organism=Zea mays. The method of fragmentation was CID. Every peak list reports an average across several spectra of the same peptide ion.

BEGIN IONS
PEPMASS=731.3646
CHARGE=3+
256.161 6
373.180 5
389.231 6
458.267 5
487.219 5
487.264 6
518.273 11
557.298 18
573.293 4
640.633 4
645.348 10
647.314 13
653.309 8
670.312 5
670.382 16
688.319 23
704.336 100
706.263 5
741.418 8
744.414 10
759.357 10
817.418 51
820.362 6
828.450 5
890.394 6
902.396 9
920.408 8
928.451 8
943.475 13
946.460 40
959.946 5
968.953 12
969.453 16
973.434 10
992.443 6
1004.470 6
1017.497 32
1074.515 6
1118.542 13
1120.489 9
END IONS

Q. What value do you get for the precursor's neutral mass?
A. Mass (neutral) 2191.072 Da, computed as (m/z − 1.00728) × 3.

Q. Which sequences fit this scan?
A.
1. AIAPGFIASDMTAELGEELEK (99%)

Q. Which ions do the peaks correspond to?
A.
m/z 256.161: b3
m/z 373.180: internal APGF
m/z 389.231: y3
m/z 518.273: y4
m/z 557.298: b6
m/z 573.293: internal PGFIAS
m/z 647.314: y5
m/z 670.382: b7
m/z 704.336: y6
m/z 741.418: b8
m/z 817.418: y7
m/z 828.450: b9
m/z 928.451: y8-H2O
m/z 943.475: b10
m/z 946.460: y8
m/z 959.946: y18-H2O²⁺
m/z 968.953: y18²⁺
m/z 969.453: y18²⁺+i
m/z 1004.470: y19²⁺
m/z 1017.497: y9
m/z 1074.515: b11
m/z 1118.542: y10

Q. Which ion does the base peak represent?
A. You are looking at y6 at m/z 704.336, which corresponds to the last 6 residues (GEELEK), charge 1+.

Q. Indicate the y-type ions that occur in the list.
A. y3, y4, y5, y6, y7, y8, y9, y10, y18 and y19.